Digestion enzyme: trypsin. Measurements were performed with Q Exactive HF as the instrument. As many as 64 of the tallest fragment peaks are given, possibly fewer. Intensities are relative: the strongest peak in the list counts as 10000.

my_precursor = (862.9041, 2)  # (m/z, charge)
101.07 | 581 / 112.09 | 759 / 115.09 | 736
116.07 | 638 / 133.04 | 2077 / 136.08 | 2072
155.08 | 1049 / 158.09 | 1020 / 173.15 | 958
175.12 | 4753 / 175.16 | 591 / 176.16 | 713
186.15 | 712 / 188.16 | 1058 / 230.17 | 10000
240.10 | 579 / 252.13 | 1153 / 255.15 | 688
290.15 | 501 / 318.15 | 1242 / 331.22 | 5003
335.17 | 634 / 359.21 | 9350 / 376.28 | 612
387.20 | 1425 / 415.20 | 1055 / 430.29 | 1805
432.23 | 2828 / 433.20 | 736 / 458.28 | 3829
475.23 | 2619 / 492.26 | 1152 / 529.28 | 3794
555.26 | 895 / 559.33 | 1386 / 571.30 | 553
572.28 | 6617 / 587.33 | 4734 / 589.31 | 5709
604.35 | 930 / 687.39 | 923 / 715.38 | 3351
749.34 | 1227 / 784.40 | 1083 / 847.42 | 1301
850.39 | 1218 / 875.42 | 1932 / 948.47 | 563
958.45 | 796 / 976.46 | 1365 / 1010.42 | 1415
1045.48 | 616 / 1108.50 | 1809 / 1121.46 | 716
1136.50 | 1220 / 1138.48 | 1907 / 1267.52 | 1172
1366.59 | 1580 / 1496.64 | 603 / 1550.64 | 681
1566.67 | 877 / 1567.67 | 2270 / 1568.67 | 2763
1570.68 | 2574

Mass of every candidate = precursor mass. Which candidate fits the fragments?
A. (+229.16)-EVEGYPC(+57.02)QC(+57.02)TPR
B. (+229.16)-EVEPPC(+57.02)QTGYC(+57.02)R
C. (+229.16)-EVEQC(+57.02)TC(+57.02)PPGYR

(+229.16)-EVEQC(+57.02)TC(+57.02)PPGYR, option C. b and y ions matched in the spectrum: 7 for A, 7 for B and 16 for C.

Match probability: 99%
Peak identities:
230.17: intact tag
359.21: b1
572.28: y5-NH3
589.31: y5
331.22: a1
175.12: y1
587.33: b3
458.28: b2
715.38: b4
475.23: y4-NH3
133.04: imm. C(cam)
136.08: imm. Y
875.42: b5
1138.48: y9
1108.50: a7
430.29: a2
1366.59: y11
1010.42: y8
559.33: a3
976.46: b6
847.42: a5
318.15: PGY internal
749.34: y6
1136.50: b7
850.39: y7
1267.52: y10
252.13: PPG internal
492.26: y4
415.20: PPGY internal
155.08: PG internal
158.09: y1-NH3
687.39: a4
958.45: b6-H2O
112.09: imm. R-NH3
1121.46: y9-NH3
101.07: imm. Q
948.47: a6